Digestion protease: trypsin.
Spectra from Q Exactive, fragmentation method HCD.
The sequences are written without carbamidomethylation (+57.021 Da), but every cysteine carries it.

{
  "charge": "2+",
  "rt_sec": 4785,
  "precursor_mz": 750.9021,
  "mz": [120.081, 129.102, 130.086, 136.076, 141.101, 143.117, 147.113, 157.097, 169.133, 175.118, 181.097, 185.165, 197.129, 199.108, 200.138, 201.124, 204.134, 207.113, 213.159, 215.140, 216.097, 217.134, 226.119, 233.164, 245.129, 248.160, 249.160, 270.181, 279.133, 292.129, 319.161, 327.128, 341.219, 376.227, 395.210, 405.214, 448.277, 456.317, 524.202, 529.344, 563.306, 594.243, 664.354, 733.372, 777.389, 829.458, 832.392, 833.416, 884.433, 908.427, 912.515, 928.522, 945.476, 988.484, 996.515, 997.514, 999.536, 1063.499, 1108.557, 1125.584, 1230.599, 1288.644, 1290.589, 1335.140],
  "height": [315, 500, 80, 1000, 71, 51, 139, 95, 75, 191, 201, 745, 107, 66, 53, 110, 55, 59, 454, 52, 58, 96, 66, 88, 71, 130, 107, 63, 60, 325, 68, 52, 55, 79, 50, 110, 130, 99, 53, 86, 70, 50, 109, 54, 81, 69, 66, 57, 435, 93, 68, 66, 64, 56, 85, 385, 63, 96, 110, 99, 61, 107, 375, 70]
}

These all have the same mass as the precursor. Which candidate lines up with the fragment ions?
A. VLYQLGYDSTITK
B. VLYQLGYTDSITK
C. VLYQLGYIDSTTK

B, i.e. VLYQLGYTDSITK.

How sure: secure, 99%
Assigned peaks:
y1-H2O: 129.10
y1-NH3: 130.09
imm(Y): 136.08
y1: 147.11
a2: 185.17
int(IT-H2O): 197.13
int(SI): 201.12
b2: 213.16
int(IT): 215.14
y2: 248.16
int(YQ): 292.13
b3: 376.23
int(LYQ): 405.21
y4: 448.28
y5: 563.31
y6: 664.35
y8: 884.43
y9: 997.51
y10-NH3: 1108.56
y10: 1125.58
y11: 1288.64